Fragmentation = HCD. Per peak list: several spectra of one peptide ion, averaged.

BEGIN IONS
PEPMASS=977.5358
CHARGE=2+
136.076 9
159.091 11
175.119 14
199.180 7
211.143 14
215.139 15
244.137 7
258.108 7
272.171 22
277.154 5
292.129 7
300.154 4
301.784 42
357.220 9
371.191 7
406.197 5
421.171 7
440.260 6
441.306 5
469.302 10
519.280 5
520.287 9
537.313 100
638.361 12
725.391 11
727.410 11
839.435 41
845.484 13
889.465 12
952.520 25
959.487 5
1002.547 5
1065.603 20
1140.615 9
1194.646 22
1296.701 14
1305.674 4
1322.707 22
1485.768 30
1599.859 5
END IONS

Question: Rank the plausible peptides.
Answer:
1. LEIIYQELINSTPPAPR (0.99)

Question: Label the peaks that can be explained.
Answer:
y1	175.119
y2	272.171
y4	440.260
y5	537.313
y6	638.361
y7	725.391
y8	839.435
y9	952.520
y10	1065.603
y11	1194.646
y12	1322.707
y13	1485.768
b4	469.302
b7	889.465
b8	1002.547
y5-NH3	520.287
y12-NH3	1305.674
a2	215.139
a4	441.306
internal QE	258.108
internal IY	277.154
internal YQ	292.129
internal QEL	371.191
internal YQE	421.171
internal EIIY	519.280
imm Y	136.076

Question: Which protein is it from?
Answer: Cell division protein ZapE (zapE, P64612), residues 32 to 48.